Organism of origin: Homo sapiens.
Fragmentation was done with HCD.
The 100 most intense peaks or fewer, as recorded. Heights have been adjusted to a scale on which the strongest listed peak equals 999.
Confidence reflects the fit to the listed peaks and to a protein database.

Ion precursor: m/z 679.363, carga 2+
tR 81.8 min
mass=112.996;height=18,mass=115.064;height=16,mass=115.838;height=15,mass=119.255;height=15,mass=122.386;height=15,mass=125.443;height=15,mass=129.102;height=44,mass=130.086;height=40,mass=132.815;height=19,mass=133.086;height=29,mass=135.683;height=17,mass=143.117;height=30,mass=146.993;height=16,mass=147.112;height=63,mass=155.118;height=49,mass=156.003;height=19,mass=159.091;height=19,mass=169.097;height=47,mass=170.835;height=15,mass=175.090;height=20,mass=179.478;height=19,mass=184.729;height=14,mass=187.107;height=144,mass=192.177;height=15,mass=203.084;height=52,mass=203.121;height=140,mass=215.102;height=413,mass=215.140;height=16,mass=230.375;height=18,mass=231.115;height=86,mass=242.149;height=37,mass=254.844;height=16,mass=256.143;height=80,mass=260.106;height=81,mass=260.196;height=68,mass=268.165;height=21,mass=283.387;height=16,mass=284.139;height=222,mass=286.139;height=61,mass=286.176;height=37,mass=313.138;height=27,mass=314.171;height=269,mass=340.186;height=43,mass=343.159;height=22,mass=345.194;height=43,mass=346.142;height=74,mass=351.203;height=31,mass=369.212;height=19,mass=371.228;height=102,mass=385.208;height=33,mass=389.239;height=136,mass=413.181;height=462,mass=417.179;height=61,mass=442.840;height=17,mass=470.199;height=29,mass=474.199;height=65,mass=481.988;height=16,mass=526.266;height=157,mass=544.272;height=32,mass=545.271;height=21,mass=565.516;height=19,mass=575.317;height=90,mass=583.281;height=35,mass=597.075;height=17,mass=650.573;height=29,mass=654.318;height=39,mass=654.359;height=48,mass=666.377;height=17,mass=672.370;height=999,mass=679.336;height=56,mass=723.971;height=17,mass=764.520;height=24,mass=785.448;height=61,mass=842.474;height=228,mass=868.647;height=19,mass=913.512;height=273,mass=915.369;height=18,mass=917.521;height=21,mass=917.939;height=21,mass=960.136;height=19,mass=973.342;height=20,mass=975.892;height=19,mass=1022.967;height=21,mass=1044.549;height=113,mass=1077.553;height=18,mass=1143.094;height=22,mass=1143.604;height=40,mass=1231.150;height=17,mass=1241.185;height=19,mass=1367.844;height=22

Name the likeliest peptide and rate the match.
VDVMAGIPWELK, firm

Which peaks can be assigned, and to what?
* 672.370 = y5
* 413.181 = int(PWE)
* 215.102 = b2
* 913.512 = y8
* 314.171 = b3
* 842.474 = y7
* 284.139 = int(PW)
* 526.266 = int(IPWE)
* 187.107 = a2
* 203.121 = int(VM-CO)
* 389.239 = y3
* 1044.549 = y9
* 371.228 = y3-H2O
* 575.317 = y4
* 231.115 = int(VM)
* 260.106 = int(MAG)
* 256.143 = int(PW-CO)
* 346.142 = int(DVM)
* 260.196 = y2
* 147.112 = y1
* 785.448 = y6
* 417.179 = int(DVMA)
* 203.084 = int(MA)
* 654.359 = y5-H2O
* 129.102 = y1-H2O
* 130.086 = y1-NH3
* 242.149 = int(AGI)
* 286.176 = a3
* 268.165 = int(GIP)
* 175.090 = int(MA-CO)
* 159.091 = immonium W